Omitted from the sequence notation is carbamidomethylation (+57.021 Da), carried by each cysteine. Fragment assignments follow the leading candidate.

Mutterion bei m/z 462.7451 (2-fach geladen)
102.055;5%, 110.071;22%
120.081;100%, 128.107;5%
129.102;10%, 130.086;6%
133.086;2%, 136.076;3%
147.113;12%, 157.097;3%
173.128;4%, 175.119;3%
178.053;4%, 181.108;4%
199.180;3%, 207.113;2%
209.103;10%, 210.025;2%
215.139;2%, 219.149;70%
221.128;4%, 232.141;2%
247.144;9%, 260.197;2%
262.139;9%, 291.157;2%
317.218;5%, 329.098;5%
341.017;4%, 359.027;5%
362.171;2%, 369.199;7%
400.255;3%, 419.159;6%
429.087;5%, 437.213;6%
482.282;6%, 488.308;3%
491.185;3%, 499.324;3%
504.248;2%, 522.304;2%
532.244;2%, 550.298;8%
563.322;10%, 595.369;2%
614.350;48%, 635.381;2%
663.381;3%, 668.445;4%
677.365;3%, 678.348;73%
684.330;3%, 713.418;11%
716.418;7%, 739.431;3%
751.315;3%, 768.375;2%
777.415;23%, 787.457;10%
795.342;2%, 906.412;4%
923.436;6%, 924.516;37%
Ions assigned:
147.113  y1 +K
260.197  y2 +L
317.218  y3 +G
563.322  y5 +VM[+15.9949]
678.348  y6 +D
777.415  y7 +V
247.144  b2 +FV
362.171  b3 +D
129.102  y1-H2O
130.086  y1-NH3
400.255  y4-CH4SO
499.324  y5-CH4SO
614.350  y6-CH4SO
713.418  y7-CH4SO
219.149  a2
419.159  int(DVM[+15.9949]G)
120.081  immonium F
Rank 1: FVDVM[+15.9949]GLK
Confidence: high
Modified residues: oxidation on M5; Chemical formula: C42H69N9O12S; Precursor mass error: -3.2 ppm; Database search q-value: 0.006; Order taken from the database: V4-M5

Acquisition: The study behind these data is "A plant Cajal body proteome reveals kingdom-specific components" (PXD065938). The origin of the sample is Nicotiana benthamiana. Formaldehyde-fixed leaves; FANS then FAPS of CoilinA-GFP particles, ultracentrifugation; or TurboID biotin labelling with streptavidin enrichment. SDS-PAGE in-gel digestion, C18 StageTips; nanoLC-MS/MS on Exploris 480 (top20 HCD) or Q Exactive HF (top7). Recorded for this sample: material: leaf nuclear fractions and isolated Cajal bodies; extract: fluorescence-activated sorted nuclei and particles, crosslink reversed; method: label-free, Orbitrap Exploris 480, top20 HCD; pooled peak list. The protein sample was treated with trypsin for digestion. Fragment m/z values are singly charged equivalents where a charge could be assigned, and as recorded otherwise.